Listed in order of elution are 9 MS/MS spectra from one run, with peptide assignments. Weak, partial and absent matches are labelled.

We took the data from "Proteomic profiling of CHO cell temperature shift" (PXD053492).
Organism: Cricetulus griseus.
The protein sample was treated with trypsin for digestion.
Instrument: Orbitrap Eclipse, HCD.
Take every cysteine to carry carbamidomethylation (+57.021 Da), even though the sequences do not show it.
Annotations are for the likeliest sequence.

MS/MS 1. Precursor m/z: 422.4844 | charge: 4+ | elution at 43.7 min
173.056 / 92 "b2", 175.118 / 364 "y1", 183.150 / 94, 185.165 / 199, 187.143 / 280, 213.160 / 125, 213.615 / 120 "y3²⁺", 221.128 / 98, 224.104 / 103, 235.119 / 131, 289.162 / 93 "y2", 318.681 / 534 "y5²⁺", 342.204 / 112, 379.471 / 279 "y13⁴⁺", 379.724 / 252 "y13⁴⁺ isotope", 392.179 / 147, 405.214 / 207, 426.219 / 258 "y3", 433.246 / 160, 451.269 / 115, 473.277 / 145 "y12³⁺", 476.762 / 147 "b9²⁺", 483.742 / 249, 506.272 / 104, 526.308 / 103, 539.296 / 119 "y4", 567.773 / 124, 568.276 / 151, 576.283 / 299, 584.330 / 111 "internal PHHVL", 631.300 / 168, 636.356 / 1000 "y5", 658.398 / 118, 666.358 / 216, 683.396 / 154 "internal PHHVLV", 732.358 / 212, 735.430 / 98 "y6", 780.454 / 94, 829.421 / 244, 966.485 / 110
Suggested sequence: DGPPHHVLVVPLHNR
Confidence: 0.99
Stretches of unproven order: D1-G2, P4-V9

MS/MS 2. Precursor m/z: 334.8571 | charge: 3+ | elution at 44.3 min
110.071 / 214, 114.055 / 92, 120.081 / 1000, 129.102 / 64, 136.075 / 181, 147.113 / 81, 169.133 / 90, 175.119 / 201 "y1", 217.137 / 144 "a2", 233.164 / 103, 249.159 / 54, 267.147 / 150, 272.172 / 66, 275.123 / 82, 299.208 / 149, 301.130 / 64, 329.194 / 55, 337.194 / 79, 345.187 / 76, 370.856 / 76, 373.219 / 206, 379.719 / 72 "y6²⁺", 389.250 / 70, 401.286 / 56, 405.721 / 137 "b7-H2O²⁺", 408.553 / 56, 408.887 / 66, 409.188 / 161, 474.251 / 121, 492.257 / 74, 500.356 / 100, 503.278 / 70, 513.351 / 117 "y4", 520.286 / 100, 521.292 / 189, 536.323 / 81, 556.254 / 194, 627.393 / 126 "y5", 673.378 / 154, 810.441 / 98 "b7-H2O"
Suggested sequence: MLMNPIKR
Confidence: 0.99
Stretches of unproven order: M1-L2, P5-K7

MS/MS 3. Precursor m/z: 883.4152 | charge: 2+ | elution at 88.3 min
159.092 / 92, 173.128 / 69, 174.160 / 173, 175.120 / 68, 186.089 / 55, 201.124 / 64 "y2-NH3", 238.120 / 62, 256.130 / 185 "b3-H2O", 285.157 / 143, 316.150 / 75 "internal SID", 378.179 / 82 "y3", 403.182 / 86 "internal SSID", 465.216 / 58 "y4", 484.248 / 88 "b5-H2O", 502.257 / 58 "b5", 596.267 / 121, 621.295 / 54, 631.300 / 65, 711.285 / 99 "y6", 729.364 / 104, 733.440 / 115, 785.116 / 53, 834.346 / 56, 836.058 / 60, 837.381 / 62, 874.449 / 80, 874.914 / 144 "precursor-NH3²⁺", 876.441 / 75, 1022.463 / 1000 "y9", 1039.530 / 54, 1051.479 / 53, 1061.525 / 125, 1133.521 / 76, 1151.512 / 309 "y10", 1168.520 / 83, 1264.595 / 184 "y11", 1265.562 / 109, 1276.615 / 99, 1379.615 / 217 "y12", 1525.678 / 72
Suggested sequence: VSSIDLEPTIDMSCAK
Confidence: 0.90
Stretches of unproven order: V1-I4, P8-I10, D11-M12, C14-K16

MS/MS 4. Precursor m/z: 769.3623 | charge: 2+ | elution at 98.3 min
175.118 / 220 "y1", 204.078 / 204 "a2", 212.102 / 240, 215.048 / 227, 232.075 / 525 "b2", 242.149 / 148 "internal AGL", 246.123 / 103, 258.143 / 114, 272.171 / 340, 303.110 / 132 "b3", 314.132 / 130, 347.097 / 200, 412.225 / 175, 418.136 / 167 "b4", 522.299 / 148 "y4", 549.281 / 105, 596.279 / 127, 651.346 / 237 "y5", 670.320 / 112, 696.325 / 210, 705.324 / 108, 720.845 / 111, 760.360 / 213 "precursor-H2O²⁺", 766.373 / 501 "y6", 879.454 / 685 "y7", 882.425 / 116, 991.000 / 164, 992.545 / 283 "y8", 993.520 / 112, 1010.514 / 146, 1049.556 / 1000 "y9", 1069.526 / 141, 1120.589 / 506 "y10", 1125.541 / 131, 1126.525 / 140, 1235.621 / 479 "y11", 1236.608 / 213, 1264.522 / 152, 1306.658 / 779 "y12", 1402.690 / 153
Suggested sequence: ACADAGLLDESFLR
Confidence: 0.90
Stretches of unproven order: A1-C2, S11-L13

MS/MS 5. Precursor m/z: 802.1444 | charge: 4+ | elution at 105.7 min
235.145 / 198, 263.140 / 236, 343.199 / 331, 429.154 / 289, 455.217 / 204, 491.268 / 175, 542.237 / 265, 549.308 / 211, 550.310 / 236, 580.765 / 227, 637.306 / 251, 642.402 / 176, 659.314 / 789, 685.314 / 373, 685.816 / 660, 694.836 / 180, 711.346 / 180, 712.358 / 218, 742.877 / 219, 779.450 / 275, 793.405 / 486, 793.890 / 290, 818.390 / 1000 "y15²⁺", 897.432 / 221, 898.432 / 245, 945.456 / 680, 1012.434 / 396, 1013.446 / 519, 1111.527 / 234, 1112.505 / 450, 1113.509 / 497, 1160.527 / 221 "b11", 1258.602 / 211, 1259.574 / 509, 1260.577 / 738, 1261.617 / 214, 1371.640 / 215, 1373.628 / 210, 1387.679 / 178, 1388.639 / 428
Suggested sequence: SPEEGAETPVYLALLPPDAEGPHGQFVQEK
Confidence: 0.60

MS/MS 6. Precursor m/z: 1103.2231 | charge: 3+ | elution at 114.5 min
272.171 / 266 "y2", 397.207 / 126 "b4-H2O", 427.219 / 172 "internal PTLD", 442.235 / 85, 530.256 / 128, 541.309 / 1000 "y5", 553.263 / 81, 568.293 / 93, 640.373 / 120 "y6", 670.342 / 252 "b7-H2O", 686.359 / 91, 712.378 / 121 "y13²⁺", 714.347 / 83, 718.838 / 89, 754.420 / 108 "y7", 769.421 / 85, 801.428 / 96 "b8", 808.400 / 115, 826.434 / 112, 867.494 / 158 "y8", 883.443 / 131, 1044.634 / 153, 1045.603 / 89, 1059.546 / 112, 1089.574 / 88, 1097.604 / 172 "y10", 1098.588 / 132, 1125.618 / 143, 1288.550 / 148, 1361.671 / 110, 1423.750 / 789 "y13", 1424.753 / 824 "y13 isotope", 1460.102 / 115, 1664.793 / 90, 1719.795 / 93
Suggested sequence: EVSVSSVIEEPTLDSAQLPTQTELNVPATPR
Confidence: 0.90
Stretches of unproven order: E1-I8, E9-L18, P19-Q21, T22-E23, P27-T29, P30-R31

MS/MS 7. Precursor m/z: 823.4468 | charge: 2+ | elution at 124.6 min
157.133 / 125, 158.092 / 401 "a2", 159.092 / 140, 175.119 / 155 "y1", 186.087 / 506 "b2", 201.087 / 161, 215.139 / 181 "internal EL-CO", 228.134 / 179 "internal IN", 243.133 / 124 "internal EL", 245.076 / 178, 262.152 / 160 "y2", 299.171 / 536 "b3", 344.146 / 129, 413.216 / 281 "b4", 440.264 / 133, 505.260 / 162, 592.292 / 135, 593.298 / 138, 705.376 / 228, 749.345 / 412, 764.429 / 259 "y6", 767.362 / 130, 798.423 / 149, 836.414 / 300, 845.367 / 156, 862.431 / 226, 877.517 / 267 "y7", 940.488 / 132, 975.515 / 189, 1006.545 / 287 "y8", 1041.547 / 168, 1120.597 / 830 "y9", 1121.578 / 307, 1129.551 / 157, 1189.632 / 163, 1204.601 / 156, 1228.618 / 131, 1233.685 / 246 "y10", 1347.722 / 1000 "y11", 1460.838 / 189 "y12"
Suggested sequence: NAININELFIEISR
Confidence: 0.99
Stretches of unproven order: N1-A2, F9-I12

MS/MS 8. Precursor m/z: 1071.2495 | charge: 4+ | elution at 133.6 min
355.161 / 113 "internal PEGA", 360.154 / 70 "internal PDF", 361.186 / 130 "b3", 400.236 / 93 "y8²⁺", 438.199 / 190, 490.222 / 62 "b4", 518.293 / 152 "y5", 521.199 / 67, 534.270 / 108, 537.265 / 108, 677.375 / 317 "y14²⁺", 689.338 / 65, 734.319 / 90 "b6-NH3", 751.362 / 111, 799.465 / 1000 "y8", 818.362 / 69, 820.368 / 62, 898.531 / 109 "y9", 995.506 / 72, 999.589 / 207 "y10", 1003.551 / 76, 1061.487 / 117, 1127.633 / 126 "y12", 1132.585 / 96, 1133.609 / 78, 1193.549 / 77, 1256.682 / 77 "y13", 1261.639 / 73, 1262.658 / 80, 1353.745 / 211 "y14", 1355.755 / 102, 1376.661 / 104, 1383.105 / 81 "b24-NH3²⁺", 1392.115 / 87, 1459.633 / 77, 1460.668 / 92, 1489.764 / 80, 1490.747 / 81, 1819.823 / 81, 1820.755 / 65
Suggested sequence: NFVENFCSISGQSLDHLLYDDDPDFPEGATVPALGLSNK
Confidence: 0.60

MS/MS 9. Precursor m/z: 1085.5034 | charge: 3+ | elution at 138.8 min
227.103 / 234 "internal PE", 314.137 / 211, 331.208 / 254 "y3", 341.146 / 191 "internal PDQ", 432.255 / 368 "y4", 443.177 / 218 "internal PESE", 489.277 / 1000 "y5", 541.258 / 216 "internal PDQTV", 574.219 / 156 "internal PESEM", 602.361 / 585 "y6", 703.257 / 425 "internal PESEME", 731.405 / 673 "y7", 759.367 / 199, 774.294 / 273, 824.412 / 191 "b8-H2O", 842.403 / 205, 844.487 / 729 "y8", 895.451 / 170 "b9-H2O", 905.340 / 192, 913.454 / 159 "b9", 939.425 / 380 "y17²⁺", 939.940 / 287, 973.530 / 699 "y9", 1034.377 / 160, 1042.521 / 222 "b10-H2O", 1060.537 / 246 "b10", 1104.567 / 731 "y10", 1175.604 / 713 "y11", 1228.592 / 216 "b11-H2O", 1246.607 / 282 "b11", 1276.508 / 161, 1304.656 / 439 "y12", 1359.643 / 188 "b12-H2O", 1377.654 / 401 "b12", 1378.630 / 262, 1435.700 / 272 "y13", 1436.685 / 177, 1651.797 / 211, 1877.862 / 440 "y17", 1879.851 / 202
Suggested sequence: SLTPDQTVAFWMPESEMEAMELELGTGVR
Confidence: 0.99
Stretches of unproven order: S1-A9, P13-E16, G27-R29